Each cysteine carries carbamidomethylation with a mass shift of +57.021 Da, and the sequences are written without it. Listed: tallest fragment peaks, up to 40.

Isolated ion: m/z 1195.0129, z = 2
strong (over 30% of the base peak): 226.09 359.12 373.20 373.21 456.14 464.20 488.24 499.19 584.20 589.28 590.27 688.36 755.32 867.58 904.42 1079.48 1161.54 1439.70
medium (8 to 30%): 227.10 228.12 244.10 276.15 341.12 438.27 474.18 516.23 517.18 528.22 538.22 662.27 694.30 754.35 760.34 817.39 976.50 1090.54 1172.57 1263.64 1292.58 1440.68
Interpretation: ENDWGFSNFMAWSEVTDPEK
Estimated probability: 90%
Calculated monoisotopic mass: 2388.0005 Da
Mass error: +4.5 ppm
Matched intensity: 41%
Bond coverage: 10 of 19
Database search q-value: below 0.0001
Source protein: Ubiquitin carboxyl-terminal hydrolase 7 (USP7, Q93009)
Interpreted peaks: y2 at 276.15, y3 at 373.21, y4 at 488.24, y5 at 589.28, y6 at 688.36, y7 at 817.39, y8 at 904.42, y10 at 1161.54, y11 at 1292.58, b3 at 359.12, b2-H2O at 226.09, internal NFMA at 464.20

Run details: Taxonomy: Homo sapiens. Sample conditions: material: induced pluripotent stem cells; strain: 32R1-P32. Enzymatic digestion was performed using trypsin. The instrument used was TripleTOF 5600.